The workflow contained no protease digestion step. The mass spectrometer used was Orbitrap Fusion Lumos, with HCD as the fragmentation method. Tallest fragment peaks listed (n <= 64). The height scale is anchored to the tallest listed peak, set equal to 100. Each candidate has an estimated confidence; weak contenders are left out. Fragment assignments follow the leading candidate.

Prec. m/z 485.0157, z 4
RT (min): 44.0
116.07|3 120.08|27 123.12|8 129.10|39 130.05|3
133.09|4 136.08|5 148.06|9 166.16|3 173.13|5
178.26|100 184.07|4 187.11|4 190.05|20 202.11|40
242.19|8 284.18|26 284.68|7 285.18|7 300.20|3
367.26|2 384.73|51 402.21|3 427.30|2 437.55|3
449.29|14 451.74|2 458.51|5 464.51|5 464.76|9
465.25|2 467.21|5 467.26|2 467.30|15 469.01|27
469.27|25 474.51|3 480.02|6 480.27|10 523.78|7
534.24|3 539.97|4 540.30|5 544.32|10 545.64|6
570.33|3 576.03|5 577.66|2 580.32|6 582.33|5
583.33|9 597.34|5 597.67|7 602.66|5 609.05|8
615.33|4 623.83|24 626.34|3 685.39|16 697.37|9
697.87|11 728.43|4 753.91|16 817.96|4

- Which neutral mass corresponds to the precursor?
  Applying (m/z − 1.00728) × 4 yields 1936.034 Da.

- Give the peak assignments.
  {"120.08": "F immonium", "130.05": "y1-H2O", "148.06": "y1", "190.05": "b1", "465.25": "y11+++", "469.01": "prec-CH4SO++++", "469.27": "prec-CH4SO++++ iso1", "523.78": "y8++", "534.24": "y4", "544.32": "b4", "545.64": "y13+++", "580.32": "y9++", "583.33": "y14+++", "597.34": "b14+++", "597.67": "b14+++ iso1", "623.83": "y10++", "697.37": "y11++", "697.87": "y11++ iso1", "753.91": "y12++", "817.96": "y13++"}

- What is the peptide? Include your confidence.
  [Acetyl]-M[Oxidation]IKLFSLKQQKKEEE (near certain)

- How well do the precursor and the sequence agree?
  By calculation the m/z is 485.0158, which means an error of -0.1 ppm.

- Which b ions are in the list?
  b1, b4 and b14.